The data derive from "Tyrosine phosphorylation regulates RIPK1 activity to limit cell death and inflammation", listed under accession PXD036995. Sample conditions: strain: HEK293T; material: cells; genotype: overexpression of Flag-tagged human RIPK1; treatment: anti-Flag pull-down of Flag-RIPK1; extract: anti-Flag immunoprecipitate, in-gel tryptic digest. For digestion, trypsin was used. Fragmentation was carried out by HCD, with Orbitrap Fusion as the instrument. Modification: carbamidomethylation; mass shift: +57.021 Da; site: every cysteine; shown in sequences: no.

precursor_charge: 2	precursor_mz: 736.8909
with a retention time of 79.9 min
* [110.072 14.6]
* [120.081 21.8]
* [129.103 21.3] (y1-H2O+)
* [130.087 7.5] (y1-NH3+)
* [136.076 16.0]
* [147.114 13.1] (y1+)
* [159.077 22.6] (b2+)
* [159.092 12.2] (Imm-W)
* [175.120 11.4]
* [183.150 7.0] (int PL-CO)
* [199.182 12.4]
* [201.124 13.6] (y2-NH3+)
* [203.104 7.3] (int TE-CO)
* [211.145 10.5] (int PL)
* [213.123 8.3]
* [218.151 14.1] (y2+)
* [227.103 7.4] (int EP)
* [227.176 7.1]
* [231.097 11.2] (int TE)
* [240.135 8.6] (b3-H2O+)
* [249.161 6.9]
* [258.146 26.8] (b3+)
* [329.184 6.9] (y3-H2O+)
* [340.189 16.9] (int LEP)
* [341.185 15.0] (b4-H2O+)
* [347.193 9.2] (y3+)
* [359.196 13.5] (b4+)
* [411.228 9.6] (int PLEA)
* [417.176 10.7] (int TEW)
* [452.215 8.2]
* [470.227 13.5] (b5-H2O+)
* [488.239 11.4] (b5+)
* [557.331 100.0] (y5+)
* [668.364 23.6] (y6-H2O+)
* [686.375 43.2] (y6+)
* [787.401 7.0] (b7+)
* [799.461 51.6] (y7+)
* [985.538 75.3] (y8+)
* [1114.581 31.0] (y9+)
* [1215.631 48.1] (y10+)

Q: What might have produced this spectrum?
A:
1) TGVTEWLEPLEAK: confident

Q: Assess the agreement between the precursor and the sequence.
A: The error is +7.7 ppm relative to the theoretical m/z of 736.8852.